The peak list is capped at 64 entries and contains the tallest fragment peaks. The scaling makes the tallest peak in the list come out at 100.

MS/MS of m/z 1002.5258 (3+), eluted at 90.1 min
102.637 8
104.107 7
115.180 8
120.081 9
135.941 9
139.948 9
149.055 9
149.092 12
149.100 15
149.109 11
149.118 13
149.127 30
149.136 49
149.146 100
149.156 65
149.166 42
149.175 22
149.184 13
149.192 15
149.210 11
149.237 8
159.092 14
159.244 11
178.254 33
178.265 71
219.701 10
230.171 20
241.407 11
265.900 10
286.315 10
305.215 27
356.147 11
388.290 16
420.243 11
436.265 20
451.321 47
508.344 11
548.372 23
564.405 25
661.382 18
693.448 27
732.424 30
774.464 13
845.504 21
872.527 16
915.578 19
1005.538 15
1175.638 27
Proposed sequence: (+304.21)-DLQAIC(+57.02)GLSC(+57.02)DELSSM(+15.99)VLELK(+304.21) (highly likely)
PTMs: a TMTpro tag on the N-terminus, carbamidomethylation on C6, carbamidomethylation on C10, oxidation on M16 and a TMTpro tag on K21
Formula: C115[13C]14H219N27[15N]4O43S3
Monoisotopic mass: 3004.5416 Da
Explained intensity: 24%
Bond coverage: 9 of 20
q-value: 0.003
Protein: Thrombospondin-1 (Thbs1, P35441)
Position in protein: 265-285
Taxon: Mus musculus
Fragment ions:
- y1, 451.321
- y2, 564.405
- y3, 693.448
- b1, 420.243
- b3, 661.382
- b4, 732.424
- b5, 845.504
- b6, 1005.538
- b8, 1175.638
- tag ion, 305.215

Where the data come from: Taxon: Mus musculus. Sample details: material: heart. Digested with trypsin. Instrument: Orbitrap Fusion Lumos (fragmentation by HCD).